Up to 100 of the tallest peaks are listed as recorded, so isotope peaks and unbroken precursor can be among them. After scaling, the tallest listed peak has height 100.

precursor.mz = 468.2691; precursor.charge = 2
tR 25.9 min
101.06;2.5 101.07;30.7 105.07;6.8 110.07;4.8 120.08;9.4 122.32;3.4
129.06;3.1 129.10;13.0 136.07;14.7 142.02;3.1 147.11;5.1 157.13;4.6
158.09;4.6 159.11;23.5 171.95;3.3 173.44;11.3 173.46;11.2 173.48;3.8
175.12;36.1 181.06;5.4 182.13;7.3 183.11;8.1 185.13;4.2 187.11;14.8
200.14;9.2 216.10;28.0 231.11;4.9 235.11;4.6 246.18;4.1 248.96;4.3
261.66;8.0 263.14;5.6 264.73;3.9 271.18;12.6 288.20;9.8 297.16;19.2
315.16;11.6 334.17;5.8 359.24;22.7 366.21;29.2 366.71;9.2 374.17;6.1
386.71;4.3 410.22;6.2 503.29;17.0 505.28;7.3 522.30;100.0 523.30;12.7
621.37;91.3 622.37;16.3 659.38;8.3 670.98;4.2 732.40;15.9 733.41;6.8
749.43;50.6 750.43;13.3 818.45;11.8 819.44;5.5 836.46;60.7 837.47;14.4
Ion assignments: 101.07 -> immonium Q; 136.07 -> immonium Y; 157.13 -> internal-AI-CO; 158.09 -> y1-NH3; 159.11 -> a2; 175.12 -> y1; 185.13 -> internal-AI; 187.11 -> b2; 216.10 -> internal-SQ; 235.11 -> internal-YA; 261.66 -> y4++; 263.14 -> internal-VY; 271.18 -> y2-NH3; 288.20 -> y2; 297.16 -> b3-H2O; 315.16 -> b3; 334.17 -> internal-VYA; 359.24 -> y3; 410.22 -> y7-NH3++; 505.28 -> y4-NH3; 522.30 -> y4; 523.30 -> y4 M+1; 621.37 -> y5; 622.37 -> y5 M+1; 732.40 -> y6-NH3; 733.41 -> y6-NH3 M+1; 749.43 -> y6; 750.43 -> y6 M+1; 818.45 -> y7-H2O; 819.44 -> y7-NH3; 836.46 -> y7; 837.47 -> y7 M+1
Best candidate: VSQVYAIR
Conf.: 99%
Elemental formula: C42H70N12O12 | Theoretical neutral mass: 934.5236 Da | Share of listed intensity explained: 77% | Backbone bonds with an ion: 7 of 7 | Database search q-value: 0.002

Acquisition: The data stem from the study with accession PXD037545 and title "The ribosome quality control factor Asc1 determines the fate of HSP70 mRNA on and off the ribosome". Sample: Saccharomyces cerevisiae. The sample: strain: BY4741; material: cell lysate; genotype: Asc1-3xFLAG tagged; treatment: heat shock 42°C; time: 1 h; medium: YPD; extract: anti-FLAG immunoprecipitation. Enzyme used for proteolysis: trypsin. Measured on Orbitrap Fusion.